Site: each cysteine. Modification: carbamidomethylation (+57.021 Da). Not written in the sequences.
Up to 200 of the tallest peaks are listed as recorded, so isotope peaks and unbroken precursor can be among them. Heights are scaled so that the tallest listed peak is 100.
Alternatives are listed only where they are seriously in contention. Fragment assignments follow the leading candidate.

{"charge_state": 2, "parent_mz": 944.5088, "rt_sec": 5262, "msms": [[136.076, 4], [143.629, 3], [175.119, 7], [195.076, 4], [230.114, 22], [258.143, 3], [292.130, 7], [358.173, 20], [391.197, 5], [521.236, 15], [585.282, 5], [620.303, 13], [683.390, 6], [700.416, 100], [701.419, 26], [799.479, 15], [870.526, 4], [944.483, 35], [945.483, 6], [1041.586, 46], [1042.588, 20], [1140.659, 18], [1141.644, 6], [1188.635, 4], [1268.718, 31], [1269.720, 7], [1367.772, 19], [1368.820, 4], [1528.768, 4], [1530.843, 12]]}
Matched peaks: y1 = 175.119 | y6 = 700.416 | y7 = 799.479 | y8 = 870.526 | y10 = 1041.586 | y11 = 1140.659 | y12 = 1268.718 | y13 = 1367.772 | y14 = 1530.843 | b2 = 230.114 | b3 = 358.173 | b4 = 521.236 | b5 = 620.303 | y6-NH3 = 683.390 | QY internal = 292.130 | QYV internal = 391.197 | imm. Y = 136.076 | y6 isotope = 701.419 | y10 isotope = 1042.588 | y12 isotope = 1269.720
Matches:
#1 TQQYVQVGNAVPPFLAR, confident
Modifications: none
Theoretical neutral mass: 1887.0003 Da
Share of listed intensity explained: 84%
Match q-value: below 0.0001
Precursor neutral mass: 1887.003 Da
Residues the ladder does not order: T1-Q2, G8-N9, P12-A16

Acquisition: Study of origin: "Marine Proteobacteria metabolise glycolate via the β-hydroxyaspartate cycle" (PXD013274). Material from Paracoccus denitrificans PD1222 was analysed. Mid-exponential cells in minimal medium with succinate or glycolate; SDS lysis with heat and sonication, TCEP reduction, iodoacetamide alkylation, SP3 cleanup, trypsin digestion, C18 desalting; LC-MS/MS on Q Exactive. Sample conditions: strain: PD1222; material: cells; time: mid-exponential phase; extract: SDS lysate, tryptic peptides (SP3). Digestion enzyme: trypsin. Run on Q Exactive.